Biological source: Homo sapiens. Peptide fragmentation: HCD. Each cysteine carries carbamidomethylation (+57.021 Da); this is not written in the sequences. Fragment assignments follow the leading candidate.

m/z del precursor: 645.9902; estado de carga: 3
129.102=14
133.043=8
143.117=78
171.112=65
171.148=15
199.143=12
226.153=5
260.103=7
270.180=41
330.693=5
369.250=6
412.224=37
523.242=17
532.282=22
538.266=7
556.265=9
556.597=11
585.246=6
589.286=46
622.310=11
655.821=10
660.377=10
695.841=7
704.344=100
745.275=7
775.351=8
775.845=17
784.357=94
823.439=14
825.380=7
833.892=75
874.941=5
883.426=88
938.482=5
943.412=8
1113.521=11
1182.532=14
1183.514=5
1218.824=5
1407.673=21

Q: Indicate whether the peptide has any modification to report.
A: None.

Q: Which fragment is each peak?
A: 532.282 = y4 | 660.377 = y5 +K | 330.693 = y5++ | 823.439 = y6 +Y | 412.224 = y6++ | 1182.532 = y9 +DED | 655.821 = y10++ +K | 1407.673 = y11 +P | 704.344 = y11++ | 784.357 = y12++ +C | 833.892 = y13++ +V | 556.265 = y13+++ | 883.426 = y14++ +V | 589.286 = y14+++ | 622.310 = y15+++ +V | 171.112 = b2 +AV | 270.180 = b3 +V | 369.250 = b4 +V | 1113.521 = b10 | 775.351 = y12-H2O++ | 775.845 = y12-NH3++ | 825.380 = y13-NH3++ | 143.117 = a2 | 171.148 = internal VV-CO | 199.143 = internal VV | 226.153 = internal PK | 260.103 = internal VC | 585.246 = internal PKDED | 133.043 = imm C(cam) | 556.597 = y13+++ 13C

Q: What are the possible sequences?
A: AVVVCPKDEDYKQRTQ (prob. 99%)